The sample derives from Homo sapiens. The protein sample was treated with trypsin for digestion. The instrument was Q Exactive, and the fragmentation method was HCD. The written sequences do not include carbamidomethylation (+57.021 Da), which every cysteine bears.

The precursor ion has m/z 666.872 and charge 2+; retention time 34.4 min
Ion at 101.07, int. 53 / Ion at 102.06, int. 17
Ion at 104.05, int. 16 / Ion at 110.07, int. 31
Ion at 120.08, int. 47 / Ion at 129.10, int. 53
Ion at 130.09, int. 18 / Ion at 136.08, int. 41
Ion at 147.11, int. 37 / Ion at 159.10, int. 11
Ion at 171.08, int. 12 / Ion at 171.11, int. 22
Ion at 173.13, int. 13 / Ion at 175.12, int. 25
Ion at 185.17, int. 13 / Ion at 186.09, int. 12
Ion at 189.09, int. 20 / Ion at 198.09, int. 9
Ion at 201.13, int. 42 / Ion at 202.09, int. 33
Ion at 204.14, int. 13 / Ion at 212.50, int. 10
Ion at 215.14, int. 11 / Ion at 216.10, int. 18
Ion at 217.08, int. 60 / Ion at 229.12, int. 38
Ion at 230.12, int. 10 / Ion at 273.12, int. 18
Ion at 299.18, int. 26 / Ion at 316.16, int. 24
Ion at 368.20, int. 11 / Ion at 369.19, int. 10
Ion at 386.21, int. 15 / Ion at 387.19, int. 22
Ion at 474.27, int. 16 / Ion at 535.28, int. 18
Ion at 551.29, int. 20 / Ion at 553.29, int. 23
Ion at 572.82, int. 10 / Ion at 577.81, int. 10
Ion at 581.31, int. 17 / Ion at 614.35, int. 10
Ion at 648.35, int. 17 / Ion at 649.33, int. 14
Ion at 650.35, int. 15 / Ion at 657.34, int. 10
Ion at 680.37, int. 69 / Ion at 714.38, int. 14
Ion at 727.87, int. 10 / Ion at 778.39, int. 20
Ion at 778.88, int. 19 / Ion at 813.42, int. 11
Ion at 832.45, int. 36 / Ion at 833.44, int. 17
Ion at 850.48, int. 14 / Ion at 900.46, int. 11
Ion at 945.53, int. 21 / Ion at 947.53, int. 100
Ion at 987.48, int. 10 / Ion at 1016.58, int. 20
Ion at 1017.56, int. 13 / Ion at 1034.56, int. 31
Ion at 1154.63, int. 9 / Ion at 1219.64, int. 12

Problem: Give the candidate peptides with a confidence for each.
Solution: IGQSPGLPSTTFK
Certainty: 0.99
Alternatives: n/a

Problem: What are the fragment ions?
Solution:
| m/z | ion |
|---|---|
| 101.07 | immonium Q |
| 120.08 | immonium F |
| 129.10 | y1-H2O |
| 130.09 | y1-NH3 |
| 147.11 | y1 |
| 171.11 | b2 |
| 273.12 | internal GQS |
| 299.18 | b3 |
| 368.20 | b4-H2O |
| 369.19 | b4-NH3 |
| 386.21 | b4 |
| 387.19 | internal PSTT |
| 474.27 | y9^2 |
| 572.82 | y11-H2O^2 |
| 680.37 | y6 |
| 833.44 | y8-NH3 |
| 850.48 | y8 |
| 947.53 | y9 |
| 1034.56 | y10 |
| 1219.64 | y12 |

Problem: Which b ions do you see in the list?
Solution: b2, b3 and b4.

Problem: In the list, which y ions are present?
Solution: y1, y6, y8, y9, y10 and y12.

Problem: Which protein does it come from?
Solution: Regulation of nuclear pre-mRNA domain-containing protein 2 (RPRD2, Q5VT52), residues 611 to 623.

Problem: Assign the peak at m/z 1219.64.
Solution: You are looking at y12 at m/z 1219.64, which corresponds to the last 12 residues (GQSPGLPSTTFK), charge 1+.